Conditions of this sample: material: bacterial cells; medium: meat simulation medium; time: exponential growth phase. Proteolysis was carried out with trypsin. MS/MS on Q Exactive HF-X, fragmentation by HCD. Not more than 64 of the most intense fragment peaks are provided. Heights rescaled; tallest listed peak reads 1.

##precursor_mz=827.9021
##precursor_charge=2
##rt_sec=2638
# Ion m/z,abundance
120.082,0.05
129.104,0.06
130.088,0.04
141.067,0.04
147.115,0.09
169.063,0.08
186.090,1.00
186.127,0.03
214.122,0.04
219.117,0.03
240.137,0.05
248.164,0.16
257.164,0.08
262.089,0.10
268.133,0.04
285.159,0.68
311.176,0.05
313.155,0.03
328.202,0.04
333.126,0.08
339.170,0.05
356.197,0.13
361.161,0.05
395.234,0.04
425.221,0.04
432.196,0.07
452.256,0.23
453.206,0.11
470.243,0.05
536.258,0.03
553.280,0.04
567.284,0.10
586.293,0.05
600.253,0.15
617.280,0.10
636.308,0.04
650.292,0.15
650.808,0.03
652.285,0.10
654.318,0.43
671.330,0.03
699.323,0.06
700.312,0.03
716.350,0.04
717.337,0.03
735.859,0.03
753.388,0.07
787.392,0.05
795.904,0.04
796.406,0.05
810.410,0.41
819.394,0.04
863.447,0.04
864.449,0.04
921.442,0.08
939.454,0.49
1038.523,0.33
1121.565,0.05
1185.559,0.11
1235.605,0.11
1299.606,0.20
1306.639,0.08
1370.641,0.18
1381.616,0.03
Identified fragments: 147.12 -> y1+, 248.16 -> y2+, 395.23 -> y3+, 452.26 -> y4+, 567.28 -> y5+, 654.32 -> y6+, 753.39 -> y7+, 810.41 -> y8+, 939.45 -> y9+, 1038.52 -> y10+, 1185.56 -> y11+, 1299.61 -> y12+, 1370.64 -> y13+, 186.09 -> b2+, 285.16 -> b3+, 356.20 -> b4+, 470.24 -> b5+, 617.28 -> b6+, 716.35 -> b7+, 129.10 -> y1-H2O+, 130.09 -> y1-NH3+, 636.31 -> y6-H2O+, 921.44 -> y9-H2O+, 1121.57 -> y11-CH4SO+, 1235.61 -> y12-CH4SO+, 1306.64 -> y13-CH4SO+, 169.06 -> b2-NH3+, 268.13 -> b3-NH3+, 339.17 -> b4-NH3+, 553.28 -> b6-CH4SO+, 600.25 -> b6-NH3+, 699.32 -> b7-NH3+, 257.16 -> a3+, 328.20 -> a4+, 795.90 -> precursor-CH4SO++, 819.39 -> precursor-NH3++, 186.13 -> int. NV-CO, 214.12 -> int. NV, 262.09 -> int. NM(+15.99), 333.13 -> int. ANM(+15.99), 361.16 -> int. NM(+15.99)V, 432.20 -> int. VANM(+15.99), 120.08 -> imm(F), 796.41 -> precursor-CH4SO++ isotope
Proposed peptides:
- ANVANM(+15.99)VEGVSN(+0.98)GFTK, probability 99%
Molecular formula: C69H111N19O26S
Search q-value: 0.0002
Precursor neutral mass: 1653.790 Da